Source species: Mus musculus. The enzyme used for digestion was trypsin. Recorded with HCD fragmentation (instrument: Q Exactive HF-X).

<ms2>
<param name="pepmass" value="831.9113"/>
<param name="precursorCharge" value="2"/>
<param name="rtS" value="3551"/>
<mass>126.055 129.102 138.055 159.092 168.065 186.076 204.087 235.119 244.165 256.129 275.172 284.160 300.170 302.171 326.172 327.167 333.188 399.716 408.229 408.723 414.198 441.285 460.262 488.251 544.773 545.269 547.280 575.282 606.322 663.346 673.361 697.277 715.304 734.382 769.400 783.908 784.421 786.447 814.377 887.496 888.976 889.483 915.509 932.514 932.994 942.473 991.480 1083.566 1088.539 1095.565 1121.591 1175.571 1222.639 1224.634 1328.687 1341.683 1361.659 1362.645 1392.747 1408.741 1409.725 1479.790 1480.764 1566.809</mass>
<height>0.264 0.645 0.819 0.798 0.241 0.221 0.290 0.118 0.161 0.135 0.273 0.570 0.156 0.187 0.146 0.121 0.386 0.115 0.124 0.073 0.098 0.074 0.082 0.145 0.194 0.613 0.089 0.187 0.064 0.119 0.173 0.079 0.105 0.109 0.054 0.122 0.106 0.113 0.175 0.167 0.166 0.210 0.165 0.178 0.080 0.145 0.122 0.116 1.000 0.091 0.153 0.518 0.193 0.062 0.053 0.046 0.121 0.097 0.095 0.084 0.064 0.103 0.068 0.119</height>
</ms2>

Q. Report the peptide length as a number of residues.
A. Length: 16 residues.

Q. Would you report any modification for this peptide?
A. Negative.

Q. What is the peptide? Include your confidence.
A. TSLWSPGAEAGTMVKQ
Match confidence: almost certain

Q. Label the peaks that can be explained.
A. 275.17 y2+, 606.32 y5+, 663.35 y6+, 734.38 y7+, 991.48 y10+, 1088.54 y11+, 544.77 y11++, 1175.57 y12+, 1361.66 y13+, 302.17 b3+, 488.25 b4+, 575.28 b5+, 284.16 b3-H2O+, 159.09 W immonium